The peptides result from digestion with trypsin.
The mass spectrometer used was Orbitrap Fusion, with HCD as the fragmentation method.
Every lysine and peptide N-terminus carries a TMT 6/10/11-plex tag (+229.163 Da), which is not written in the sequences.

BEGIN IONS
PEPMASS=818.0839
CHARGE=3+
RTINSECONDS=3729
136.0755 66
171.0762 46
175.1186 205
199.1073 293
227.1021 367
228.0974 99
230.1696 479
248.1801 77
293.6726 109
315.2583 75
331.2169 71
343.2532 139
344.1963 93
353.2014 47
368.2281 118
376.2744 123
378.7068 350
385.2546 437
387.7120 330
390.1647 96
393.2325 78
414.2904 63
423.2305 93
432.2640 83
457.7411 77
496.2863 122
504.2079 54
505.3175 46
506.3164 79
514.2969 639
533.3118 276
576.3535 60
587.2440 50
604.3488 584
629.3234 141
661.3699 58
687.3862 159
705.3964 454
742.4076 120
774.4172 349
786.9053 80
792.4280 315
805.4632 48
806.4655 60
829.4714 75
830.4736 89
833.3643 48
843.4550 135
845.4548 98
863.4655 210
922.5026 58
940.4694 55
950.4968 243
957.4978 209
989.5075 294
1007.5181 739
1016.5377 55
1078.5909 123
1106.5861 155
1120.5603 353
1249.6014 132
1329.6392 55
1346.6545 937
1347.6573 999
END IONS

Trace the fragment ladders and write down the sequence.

Given a precursor m/z of 818.0839 and a charge of 3+, the neutral mass equals 2451.230 Da.

y ladder, starting at 19.018 for water plus a proton, read from the C-terminus:
y1 175.1186: +156.1008 = R
y3 385.2546: +210.1360 = a gap (could be L/I + P, in either order)
y4 514.2969: +129.0423 = E
y5 629.3234: +115.0265 = D
y6 742.4076: +113.0842 = L/I
y7 843.4550: +101.0474 = T
y8 957.4978: +114.0428 = N
y9 1120.5603: +163.0625 = Y
y10 1249.6014: +129.0411 = E
y11 1346.6545: +97.0531 = P
Interval from the last y ion to the full peptide (MH+): 1105.58 = a gap of unknown composition

From the N-terminus, the b series, with one proton (1.007) as its origin:
b1 331.2169: +330.2096 = T with the terminal +229.16
b2 432.2640: +101.0471 = T
b3 533.3118: +101.0478 = T
b4 604.3488: +71.0370 = A
b5 705.3964: +101.0476 = T
b6 792.4280: +87.0316 = S
b7 863.4655: +71.0375 = A
b8 950.4968: +87.0313 = S
b9 1007.5181: +57.0213 = G
b10 1106.5861: +99.0680 = V

Result: TTTATSASGVPEYNTLDE{210.1360}R, incomplete where a mass is shown. L stands for leucine or isoleucine, which have the same mass.

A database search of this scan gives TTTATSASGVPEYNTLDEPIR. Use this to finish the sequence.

PI weighs 210.137, for the gap of 210.1360.
The peptide's calculated mass is 2451.233 Da.

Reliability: 99%
Peak identities: y11 isotope = 1347.66, y11 = 1346.65, b9 = 1007.52, y4 = 514.30, b4 = 604.35, tag ion = 230.17, b5 = 705.40, y3 = 385.25, int PE = 227.10, y9 = 1120.56, b6-H2O = 774.42, b6 = 792.43, b9-H2O = 989.51, int PE-CO = 199.11, b3 = 533.31, b8 = 950.50, b7 = 863.47, y8 = 957.50, y1 = 175.12, b5-H2O = 687.39, b10 = 1106.59, y5 = 629.32, y7 = 843.46, y10 = 1249.60, a10 = 1078.59, y4-H2O = 496.29, y6 = 742.41, y3-NH3 = 368.23, b7-H2O = 845.45, int PEY = 390.16, b2 = 432.26, b1 = 331.22, Imm-Y = 136.08, a4 = 576.35, a8 = 922.50, y11-NH3 = 1329.64, y8-NH3 = 940.47, int PEYN = 504.21, a3 = 505.32